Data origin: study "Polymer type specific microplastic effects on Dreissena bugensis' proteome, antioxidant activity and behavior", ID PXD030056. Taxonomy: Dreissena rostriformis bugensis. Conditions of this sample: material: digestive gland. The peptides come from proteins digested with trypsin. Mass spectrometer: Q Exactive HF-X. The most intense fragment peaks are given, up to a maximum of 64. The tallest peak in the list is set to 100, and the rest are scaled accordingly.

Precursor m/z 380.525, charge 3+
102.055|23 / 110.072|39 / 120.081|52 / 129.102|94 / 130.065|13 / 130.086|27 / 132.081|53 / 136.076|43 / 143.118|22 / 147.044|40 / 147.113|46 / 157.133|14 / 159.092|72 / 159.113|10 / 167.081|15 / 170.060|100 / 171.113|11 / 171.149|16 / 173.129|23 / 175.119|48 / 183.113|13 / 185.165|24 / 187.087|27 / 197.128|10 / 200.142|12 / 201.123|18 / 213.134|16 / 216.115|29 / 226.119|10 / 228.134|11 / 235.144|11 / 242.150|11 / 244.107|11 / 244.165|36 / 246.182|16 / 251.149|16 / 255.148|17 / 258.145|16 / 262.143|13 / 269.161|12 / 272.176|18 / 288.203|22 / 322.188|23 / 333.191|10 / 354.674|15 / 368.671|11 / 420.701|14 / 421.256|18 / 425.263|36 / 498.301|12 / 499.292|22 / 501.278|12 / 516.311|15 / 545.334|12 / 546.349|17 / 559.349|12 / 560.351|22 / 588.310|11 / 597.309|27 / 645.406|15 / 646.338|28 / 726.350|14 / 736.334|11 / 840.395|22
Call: WINEGDHLR (prob. 99%)
Monoisotopic mass: 1138.5520 Da | Bond coverage: 6 of 8 | Cleavage: one end was not made by the enzyme | Order taken from the database: W1-I2, G5-D6
Peak annotations: 175.12 -> y1; 288.20 -> y2; 425.26 -> y3; 213.13 -> y3^2; 597.31 -> y5; 726.35 -> y6; 840.40 -> y7; 420.70 -> y7^2; 354.67 -> y6-H2O^2; 272.18 -> a2; 102.06 -> imm(E); 110.07 -> imm(H); 159.09 -> imm(W)